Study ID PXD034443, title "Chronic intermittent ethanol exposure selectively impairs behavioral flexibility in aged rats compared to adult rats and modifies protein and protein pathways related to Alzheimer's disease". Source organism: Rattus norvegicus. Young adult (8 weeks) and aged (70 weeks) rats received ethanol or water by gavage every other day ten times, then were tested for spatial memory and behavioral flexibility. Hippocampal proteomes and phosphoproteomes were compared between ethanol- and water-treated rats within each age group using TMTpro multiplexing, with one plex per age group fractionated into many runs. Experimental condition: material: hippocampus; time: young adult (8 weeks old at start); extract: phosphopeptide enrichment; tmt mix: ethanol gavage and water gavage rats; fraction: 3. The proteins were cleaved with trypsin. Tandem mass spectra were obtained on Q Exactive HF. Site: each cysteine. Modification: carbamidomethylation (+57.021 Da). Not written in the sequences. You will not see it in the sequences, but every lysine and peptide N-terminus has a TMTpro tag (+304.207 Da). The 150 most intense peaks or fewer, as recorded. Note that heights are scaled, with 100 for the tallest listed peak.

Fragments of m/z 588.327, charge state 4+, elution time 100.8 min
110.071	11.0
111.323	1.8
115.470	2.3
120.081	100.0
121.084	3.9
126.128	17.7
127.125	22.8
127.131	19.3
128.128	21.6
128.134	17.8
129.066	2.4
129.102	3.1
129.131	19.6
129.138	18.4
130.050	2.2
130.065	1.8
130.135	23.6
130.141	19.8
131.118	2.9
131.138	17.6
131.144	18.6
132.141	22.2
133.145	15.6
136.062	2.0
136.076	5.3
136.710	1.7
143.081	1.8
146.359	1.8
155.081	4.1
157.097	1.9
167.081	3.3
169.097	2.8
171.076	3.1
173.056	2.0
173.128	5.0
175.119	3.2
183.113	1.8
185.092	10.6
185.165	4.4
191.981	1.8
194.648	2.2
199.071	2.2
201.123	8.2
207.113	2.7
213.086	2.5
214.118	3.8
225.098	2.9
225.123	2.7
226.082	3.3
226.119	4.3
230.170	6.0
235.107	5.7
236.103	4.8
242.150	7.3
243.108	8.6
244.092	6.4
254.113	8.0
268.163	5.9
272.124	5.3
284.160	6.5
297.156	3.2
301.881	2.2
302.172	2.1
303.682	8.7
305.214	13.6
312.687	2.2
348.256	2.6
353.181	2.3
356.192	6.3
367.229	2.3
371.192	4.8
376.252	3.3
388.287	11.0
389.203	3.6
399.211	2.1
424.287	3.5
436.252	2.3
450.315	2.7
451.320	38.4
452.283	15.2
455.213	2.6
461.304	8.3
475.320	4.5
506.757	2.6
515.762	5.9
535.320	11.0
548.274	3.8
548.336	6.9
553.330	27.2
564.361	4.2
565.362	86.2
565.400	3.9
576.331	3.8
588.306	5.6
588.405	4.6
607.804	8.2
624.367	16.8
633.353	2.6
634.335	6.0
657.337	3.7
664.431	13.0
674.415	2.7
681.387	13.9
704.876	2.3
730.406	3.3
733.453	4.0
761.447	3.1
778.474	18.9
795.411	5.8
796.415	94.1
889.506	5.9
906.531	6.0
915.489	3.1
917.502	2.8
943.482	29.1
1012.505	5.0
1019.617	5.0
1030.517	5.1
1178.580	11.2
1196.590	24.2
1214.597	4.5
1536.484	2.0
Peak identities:
451.320	y(1)
565.362	y(2)
664.431	y(3)
778.474	y(4)
906.531	y(5)
1019.617	y(6)
452.283	b(1)
553.330	b(2)
624.367	b(3)
681.387	b(4)
796.415	b(5)
943.482	b(6)
1030.517	b(7)
548.336	y(2)-NH3
761.447	y(4)-NH3
889.506	y(5)-NH3
535.320	b(2)-H2O
1012.505	b(7)-H2O
1214.597	b(9)-H2O
424.287	a(1)
915.489	a(6)
129.066	int(AG)
173.056	int(GD)
173.128	int(TV-CO)
183.113	int(TV-H2O)
201.123	int(TV)
207.113	int(FS-CO)
214.118	int(NV)
235.107	int(FS)
242.150	int(IQ)
243.108	int(QN)
244.092	int(AGD)
284.160	int(TTV-H2O)
302.172	int(TTV)
356.192	int(IQN)
389.203	int(STTV)
120.081	immonium F
305.214	tag ion
126.128	reporter
127.125	reporter
127.131	reporter
128.128	reporter
128.134	reporter
129.131	reporter
129.138	reporter
130.135	reporter
130.141	reporter
131.138	reporter
131.144	reporter
132.141	reporter
133.145	reporter
121.084	immonium F iso1
Candidate: FTAGDFSTTVIQNVNK
How sure: 99%
Molecular formula: C93[13C]14H170N22[15N]4O32
Protein: V-type proton ATPase subunit D (Atp6v1d, A0A8I6A161)
Residues: 74-89
Species: Rattus norvegicus
Measured neutral mass: 2349.279 Da
Residues the ladder does not order: T8-V10